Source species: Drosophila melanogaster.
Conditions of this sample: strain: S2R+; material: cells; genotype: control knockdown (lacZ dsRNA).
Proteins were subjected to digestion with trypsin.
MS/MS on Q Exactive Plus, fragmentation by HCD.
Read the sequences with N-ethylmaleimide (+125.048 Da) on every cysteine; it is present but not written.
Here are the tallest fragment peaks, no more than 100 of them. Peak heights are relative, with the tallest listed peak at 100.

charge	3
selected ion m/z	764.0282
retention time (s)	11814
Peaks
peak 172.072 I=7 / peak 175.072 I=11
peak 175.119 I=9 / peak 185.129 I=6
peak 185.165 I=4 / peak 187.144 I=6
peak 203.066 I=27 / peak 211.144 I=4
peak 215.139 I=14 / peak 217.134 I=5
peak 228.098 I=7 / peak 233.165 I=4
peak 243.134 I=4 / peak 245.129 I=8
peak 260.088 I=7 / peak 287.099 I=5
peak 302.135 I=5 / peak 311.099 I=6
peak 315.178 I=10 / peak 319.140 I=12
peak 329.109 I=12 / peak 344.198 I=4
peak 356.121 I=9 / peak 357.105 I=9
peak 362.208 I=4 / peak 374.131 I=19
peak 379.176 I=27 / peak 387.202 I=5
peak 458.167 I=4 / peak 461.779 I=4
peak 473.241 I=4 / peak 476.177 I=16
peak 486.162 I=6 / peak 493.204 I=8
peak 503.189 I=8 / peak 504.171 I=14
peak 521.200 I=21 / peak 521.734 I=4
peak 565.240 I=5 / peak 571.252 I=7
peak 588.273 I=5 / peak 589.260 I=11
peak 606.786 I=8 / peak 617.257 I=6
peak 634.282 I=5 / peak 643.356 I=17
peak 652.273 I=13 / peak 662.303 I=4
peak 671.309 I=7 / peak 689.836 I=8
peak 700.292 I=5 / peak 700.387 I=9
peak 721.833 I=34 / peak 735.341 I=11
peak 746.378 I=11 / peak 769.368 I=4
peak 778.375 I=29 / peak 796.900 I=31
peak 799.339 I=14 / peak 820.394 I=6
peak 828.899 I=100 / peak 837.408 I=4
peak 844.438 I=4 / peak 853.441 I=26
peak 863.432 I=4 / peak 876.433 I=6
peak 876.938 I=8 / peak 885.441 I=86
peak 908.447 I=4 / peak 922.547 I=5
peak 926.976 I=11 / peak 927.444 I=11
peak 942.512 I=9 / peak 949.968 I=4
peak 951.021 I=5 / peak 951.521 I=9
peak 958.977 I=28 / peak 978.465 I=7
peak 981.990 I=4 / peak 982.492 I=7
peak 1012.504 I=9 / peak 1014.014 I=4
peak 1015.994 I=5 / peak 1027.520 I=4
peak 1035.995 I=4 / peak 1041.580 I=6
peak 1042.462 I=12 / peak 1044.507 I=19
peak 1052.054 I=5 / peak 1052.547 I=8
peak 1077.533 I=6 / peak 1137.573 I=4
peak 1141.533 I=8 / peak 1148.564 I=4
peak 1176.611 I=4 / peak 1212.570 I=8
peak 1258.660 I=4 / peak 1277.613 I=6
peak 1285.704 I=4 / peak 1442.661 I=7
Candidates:
#1 SDGNFLTLTEAVDKFSADGM(ox)R | 99%
Modified residues: oxidation on M20 | Calculated mass: 2289.0583 Da | Mass error: +1.9 ppm | Backbone bonds with an ion: 17 of 20 | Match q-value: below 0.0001 | Measured neutral mass: 2289.063 Da | Order taken from the database: S1-D2, A17-D18, G19-M20
Explained peaks: y15++ (828.899); y16++ (885.441); y13++ (721.833); y15-CH4SO++ (796.900); y14++ (778.375); y17++ (958.977); b2 (203.066); y3 (379.176); y16-CH4SO++ (853.441); b5 (521.200); b4 (374.131); y19++ (1044.507); b5-NH3 (504.171); internal-LT (215.139); y7 (799.339); y6 (652.273); y9 (1042.462); internal-GNF (319.140); y8 (927.444); y14-CH4SO++ (746.378); a2 (175.072); y17-CH4SO++ (926.976); y7-CH4SO (735.341); y3-CH4SO (315.178); b4-H2O (356.121); y1 (175.119); b4-NH3 (357.105); y19-CH4SO++ (1012.504); y11 (1212.570); y16-H2O++ M+1 (876.938); a5 (493.204); y10 (1141.533); y13-CH4SO++ (689.836); y11++ (606.786); b5-H2O (503.189); b3 (260.088); y13 (1442.661); y12++ (671.309); y9-CH4SO (978.465); internal-GN (172.072); y16-H2O++ (876.433); y10-CH4SO (1077.533); b6-NH3 (617.257); y12-CH4SO (1277.613); internal-LT-CO (187.144); internal-DGN (287.099); b6 (634.282); y5 (565.240); y6-CH4SO (588.273); internal-TEA (302.135); y18++ (1015.994); y17-H2O++ (949.968); y9++ (521.734); internal-FLT (362.208); y12-H2O++ (662.303); internal-FLT-H2O (344.198); y14-H2O++ (769.368); y11-CH4SO (1148.564); y19-NH3++ (1035.995); y8-CH4SO (863.432)